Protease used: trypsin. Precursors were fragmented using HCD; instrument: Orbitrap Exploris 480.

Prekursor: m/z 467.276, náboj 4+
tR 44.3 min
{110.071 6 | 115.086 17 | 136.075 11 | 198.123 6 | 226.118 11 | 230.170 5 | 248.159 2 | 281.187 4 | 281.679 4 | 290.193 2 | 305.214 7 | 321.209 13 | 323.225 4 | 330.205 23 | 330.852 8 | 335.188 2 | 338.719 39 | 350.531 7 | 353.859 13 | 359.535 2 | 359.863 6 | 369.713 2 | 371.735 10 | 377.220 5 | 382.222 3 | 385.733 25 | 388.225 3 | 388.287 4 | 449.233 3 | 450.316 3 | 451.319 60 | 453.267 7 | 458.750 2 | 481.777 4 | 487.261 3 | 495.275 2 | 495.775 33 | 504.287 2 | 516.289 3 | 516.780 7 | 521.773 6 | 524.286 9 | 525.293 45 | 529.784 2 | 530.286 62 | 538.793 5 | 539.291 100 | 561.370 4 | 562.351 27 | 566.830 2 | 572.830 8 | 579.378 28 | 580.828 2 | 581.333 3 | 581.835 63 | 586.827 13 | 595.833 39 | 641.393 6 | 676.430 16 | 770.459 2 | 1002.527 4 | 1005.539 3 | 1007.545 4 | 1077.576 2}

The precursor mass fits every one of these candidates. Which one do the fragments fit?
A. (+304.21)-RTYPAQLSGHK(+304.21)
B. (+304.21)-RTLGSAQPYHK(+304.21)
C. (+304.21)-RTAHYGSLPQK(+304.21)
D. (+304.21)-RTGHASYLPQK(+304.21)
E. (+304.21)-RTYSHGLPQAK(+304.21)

The answer is C, (+304.21)-RTAHYGSLPQK(+304.21).

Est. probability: 0.99
Annotation: 110.071 is imm H; 136.075 is imm Y; 198.123 is internal-PQ-CO; 226.118 is internal-PQ; 281.679 is y2-NH3²⁺; 290.193 is y2²⁺; 305.214 is tag ion; 330.205 is y3-NH3²⁺; 330.852 is b6³⁺; 338.719 is y3²⁺; 359.863 is b7³⁺; 377.220 is b4-NH3²⁺; 385.733 is b4²⁺; 451.319 is y1; 458.750 is b5-NH3²⁺; 487.261 is b6-NH3²⁺; 495.775 is b6²⁺; 530.286 is b7-H2O²⁺; 539.291 is b7²⁺; 561.370 is y2-H2O; 562.351 is y2-NH3; 579.378 is y2; 586.827 is b8-H2O²⁺; 595.833 is b8²⁺; 676.430 is y3; 770.459 is b4; 1077.576 is b7